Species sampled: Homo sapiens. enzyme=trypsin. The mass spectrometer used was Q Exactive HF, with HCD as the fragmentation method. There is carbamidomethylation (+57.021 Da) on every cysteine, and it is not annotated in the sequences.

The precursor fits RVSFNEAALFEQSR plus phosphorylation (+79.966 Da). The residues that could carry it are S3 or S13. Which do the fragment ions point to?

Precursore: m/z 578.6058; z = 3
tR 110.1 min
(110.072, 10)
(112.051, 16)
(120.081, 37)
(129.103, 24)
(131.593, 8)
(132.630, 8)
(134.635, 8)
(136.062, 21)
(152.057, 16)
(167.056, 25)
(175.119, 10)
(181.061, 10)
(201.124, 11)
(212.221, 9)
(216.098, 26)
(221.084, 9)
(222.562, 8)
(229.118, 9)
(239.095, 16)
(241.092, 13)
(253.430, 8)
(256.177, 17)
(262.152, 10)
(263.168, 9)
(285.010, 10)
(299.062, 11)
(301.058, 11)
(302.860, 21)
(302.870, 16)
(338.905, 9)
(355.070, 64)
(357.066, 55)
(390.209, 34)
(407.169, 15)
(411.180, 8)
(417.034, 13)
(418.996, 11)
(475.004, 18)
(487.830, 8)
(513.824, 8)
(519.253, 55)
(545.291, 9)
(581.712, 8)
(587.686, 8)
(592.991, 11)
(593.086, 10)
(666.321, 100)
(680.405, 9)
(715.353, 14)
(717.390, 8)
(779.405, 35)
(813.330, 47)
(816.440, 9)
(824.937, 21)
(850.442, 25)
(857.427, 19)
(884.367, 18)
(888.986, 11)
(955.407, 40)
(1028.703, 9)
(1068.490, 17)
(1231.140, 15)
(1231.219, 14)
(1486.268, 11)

The residue carrying it is S3: RVS[+79.9663]FNEAALFEQSR. On the basis of y4 at 519.253, y5 at 666.321 and b6 at 813.330, the site that fits is S3, not S13.

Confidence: secure
Ions assigned:
175.12	y1
262.15	y2
390.21	y3
519.25	y4
666.32	y5
779.41	y6
850.44	y7
256.18	b2
813.33	b6
407.17	b6++
884.37	b7
955.41	b8
1068.49	b9
120.08	b2-NH3++
715.35	b6-H3PO4
857.43	b8-H3PO4
216.10	int QS